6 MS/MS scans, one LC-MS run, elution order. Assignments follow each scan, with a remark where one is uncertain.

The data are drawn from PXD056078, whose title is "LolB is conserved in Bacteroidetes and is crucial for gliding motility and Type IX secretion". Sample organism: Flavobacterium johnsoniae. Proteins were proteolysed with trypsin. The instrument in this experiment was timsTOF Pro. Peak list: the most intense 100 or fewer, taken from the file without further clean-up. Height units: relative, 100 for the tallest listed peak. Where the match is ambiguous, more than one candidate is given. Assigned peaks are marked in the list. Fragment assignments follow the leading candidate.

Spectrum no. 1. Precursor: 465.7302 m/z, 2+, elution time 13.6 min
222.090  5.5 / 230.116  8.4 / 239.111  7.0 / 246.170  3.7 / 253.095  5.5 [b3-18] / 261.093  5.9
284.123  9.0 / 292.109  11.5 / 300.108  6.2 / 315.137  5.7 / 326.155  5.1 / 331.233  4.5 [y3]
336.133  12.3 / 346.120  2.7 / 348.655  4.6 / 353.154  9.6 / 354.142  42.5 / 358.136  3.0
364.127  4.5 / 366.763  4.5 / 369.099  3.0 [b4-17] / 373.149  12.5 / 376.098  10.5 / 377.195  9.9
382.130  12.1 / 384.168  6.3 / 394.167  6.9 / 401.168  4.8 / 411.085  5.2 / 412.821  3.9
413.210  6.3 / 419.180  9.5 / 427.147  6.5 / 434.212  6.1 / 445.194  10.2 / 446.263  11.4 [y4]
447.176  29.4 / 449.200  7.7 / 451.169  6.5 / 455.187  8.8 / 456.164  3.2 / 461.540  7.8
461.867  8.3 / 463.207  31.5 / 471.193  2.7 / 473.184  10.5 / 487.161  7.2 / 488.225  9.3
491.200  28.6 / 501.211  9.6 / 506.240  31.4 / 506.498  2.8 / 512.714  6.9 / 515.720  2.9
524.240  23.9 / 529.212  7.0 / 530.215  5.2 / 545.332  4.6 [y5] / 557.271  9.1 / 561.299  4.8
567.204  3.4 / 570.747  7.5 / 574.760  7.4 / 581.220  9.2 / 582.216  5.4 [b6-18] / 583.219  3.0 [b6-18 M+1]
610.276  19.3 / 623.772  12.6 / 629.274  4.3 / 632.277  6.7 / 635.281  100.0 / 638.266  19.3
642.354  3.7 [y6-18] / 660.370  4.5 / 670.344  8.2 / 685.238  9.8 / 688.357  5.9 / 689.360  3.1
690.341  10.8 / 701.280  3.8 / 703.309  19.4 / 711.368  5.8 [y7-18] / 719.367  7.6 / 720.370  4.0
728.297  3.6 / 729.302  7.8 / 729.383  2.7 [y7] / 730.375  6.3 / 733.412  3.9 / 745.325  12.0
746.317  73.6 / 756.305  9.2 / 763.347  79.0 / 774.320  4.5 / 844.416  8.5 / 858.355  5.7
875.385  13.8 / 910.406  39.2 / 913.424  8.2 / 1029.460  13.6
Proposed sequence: NSS(-18.01)DVDAIK [very weak, 30%]; alternatively NS(-18.01)SDVDAIK [very weak, 5%]
These differ only in where the modification sits.
Neutral mass: 929.446 Da

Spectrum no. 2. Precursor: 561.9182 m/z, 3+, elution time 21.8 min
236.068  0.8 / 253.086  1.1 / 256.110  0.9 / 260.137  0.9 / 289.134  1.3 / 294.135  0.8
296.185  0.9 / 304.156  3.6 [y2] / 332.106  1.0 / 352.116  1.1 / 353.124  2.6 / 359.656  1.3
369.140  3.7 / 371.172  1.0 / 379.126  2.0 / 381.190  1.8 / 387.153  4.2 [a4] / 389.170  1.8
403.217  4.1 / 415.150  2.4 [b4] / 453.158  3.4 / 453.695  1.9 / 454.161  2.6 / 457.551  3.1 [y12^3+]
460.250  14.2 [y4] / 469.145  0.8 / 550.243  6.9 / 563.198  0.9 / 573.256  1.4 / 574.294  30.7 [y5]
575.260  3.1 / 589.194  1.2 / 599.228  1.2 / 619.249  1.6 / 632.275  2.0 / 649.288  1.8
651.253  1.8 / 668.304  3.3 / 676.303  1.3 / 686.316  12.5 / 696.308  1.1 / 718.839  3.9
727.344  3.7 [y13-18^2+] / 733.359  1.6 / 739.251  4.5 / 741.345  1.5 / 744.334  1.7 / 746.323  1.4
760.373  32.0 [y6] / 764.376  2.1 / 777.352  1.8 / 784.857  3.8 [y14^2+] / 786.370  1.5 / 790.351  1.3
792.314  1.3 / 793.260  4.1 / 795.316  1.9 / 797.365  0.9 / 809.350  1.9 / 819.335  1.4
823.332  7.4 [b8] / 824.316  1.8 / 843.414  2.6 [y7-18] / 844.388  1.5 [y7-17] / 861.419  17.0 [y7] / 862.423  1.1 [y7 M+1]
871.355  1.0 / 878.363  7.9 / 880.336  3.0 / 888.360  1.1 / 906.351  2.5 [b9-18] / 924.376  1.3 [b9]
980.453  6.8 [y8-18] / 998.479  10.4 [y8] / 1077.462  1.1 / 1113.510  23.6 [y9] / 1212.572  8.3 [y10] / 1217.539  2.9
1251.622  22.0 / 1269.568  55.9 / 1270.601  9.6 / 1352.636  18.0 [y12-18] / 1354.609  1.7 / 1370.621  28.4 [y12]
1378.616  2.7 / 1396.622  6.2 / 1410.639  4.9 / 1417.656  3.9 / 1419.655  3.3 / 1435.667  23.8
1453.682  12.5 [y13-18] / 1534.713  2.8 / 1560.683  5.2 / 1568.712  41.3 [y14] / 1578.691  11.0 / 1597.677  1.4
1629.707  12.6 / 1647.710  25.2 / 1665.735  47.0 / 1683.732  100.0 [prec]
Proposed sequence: DN(-17.03)TTGVDHTWNGVER [moderate, 70%]
Neutral mass: 1682.733 Da

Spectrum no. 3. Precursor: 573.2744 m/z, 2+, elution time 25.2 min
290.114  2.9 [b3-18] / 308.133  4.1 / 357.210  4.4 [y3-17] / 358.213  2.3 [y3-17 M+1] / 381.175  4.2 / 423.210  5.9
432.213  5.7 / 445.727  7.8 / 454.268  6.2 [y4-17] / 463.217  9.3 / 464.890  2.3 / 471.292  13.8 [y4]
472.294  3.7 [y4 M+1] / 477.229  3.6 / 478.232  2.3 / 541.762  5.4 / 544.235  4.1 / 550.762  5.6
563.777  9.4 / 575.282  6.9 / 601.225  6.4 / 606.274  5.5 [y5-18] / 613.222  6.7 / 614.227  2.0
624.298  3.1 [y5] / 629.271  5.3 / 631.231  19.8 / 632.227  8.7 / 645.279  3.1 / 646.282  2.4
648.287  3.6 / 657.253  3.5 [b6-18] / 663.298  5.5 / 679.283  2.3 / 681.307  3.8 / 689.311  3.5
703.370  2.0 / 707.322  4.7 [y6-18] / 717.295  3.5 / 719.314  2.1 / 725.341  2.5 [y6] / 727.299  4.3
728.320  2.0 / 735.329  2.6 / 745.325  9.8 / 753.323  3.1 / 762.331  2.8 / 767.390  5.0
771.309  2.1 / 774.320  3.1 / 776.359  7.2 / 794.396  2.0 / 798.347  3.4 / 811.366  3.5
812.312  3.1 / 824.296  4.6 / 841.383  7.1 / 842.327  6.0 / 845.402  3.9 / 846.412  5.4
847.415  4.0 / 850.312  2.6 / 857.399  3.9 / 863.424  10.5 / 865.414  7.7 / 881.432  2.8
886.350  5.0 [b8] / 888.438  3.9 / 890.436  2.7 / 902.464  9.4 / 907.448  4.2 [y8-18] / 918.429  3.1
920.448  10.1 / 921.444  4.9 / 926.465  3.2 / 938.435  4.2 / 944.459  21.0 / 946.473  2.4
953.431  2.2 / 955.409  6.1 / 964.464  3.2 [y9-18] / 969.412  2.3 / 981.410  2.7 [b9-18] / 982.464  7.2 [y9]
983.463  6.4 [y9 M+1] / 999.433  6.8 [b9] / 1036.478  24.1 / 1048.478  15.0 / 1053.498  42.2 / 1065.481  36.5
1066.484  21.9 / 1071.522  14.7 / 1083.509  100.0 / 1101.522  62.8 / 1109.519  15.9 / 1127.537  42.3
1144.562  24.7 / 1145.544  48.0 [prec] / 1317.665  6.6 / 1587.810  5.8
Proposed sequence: YGSLTEPNIK and an aluminium ion in place of three protons (+23.958 Da), position not fixed by the fragments [weak, 40%]
Neutral mass: 1144.534 Da

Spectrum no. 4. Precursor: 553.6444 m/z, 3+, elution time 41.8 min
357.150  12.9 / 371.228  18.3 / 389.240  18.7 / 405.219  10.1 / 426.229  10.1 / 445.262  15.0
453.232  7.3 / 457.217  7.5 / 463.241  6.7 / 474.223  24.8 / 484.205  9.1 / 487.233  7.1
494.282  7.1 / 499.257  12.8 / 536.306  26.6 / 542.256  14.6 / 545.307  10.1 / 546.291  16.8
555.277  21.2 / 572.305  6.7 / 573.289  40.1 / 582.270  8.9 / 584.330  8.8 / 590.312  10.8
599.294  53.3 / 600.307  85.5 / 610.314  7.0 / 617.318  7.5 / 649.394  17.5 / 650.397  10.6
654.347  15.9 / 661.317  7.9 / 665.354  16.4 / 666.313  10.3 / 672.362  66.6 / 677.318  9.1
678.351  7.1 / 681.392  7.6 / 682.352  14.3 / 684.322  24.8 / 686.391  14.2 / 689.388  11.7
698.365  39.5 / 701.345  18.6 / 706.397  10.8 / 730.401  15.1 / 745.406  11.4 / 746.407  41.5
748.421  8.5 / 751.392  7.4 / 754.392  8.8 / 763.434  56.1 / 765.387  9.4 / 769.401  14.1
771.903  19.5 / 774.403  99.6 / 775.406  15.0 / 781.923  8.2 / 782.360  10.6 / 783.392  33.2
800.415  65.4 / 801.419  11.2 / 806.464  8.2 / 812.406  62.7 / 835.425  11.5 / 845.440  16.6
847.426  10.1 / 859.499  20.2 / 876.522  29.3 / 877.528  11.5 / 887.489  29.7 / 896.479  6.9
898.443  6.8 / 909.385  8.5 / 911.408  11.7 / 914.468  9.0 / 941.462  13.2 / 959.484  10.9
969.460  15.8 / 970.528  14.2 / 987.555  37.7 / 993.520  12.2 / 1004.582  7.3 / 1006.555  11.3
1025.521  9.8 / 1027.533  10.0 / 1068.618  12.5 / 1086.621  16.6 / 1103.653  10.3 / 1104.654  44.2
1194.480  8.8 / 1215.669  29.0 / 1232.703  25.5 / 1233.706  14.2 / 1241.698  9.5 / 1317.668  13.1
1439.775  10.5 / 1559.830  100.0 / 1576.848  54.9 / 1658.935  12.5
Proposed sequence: not identified
Neutral mass: 1657.911 Da

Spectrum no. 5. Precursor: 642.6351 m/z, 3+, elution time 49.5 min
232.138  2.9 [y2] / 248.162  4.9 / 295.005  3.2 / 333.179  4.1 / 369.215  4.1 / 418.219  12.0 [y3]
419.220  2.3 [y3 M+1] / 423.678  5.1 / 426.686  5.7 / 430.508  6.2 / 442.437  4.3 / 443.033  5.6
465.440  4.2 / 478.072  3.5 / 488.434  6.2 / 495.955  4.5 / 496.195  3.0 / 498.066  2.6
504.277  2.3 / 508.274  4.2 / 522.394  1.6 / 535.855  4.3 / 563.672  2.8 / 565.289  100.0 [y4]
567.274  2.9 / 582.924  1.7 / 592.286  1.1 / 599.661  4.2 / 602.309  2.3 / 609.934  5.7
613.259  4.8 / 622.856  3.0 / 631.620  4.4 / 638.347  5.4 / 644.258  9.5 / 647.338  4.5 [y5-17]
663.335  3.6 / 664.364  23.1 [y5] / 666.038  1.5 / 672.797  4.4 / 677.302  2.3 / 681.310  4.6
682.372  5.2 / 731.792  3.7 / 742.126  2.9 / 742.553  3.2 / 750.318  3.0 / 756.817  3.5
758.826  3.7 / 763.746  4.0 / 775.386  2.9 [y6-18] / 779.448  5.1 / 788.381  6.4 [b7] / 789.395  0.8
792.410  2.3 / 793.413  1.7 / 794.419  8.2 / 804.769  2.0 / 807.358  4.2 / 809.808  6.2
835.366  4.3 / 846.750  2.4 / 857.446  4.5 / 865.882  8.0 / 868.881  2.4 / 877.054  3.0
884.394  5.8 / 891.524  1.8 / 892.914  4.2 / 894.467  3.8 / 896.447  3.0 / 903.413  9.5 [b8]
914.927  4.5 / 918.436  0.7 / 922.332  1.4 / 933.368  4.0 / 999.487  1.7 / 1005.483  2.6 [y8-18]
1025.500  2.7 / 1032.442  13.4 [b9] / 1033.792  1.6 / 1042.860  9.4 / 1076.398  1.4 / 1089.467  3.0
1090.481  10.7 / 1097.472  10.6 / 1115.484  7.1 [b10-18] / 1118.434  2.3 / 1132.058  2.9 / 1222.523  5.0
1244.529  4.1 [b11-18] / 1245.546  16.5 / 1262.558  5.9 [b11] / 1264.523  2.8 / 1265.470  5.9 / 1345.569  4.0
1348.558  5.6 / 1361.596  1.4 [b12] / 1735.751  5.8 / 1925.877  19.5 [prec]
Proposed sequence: LPVDPEIDETEVFWGR with an aluminium ion in place of three protons (+23.958 Da); the site is not settled [weak, 40%]
Neutral mass: 1924.883 Da

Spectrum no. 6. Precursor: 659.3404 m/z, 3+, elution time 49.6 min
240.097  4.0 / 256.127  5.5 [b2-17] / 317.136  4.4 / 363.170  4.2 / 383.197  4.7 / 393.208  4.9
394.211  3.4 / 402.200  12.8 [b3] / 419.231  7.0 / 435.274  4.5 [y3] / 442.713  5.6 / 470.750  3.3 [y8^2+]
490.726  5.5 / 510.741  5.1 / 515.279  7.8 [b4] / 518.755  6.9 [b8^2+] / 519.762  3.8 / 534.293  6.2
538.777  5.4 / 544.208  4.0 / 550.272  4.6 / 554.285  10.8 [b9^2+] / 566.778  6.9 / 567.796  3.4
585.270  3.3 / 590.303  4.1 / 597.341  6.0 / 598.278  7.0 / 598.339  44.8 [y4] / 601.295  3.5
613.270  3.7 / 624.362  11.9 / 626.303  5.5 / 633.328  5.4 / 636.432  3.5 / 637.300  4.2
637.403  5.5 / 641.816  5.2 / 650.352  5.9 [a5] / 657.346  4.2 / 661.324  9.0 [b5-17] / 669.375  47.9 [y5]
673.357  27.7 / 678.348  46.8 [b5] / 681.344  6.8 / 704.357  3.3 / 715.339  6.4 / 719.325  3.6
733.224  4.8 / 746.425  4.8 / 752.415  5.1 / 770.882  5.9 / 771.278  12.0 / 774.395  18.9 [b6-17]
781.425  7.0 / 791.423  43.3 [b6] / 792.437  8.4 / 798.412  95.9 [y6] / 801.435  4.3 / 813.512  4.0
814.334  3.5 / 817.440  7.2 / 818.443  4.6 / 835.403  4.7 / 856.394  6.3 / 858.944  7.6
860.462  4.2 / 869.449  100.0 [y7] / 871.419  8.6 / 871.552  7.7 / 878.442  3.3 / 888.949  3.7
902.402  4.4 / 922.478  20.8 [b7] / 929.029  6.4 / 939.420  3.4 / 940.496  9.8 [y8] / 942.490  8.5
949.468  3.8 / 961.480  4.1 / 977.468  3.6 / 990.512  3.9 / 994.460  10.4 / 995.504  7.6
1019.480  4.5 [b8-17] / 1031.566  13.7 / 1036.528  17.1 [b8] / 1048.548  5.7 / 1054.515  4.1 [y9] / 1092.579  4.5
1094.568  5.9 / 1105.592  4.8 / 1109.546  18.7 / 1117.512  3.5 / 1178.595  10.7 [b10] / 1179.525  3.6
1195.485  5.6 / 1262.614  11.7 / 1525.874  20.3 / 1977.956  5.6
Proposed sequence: SK(+57.02)EIYLMNAAEAYFLR [weak, 60%]; alternatively (+57.02)-SKEIYLMNAAEAYFLR [very weak, 10%]
These differ only in where the modification sits.
Neutral mass: 1974.999 Da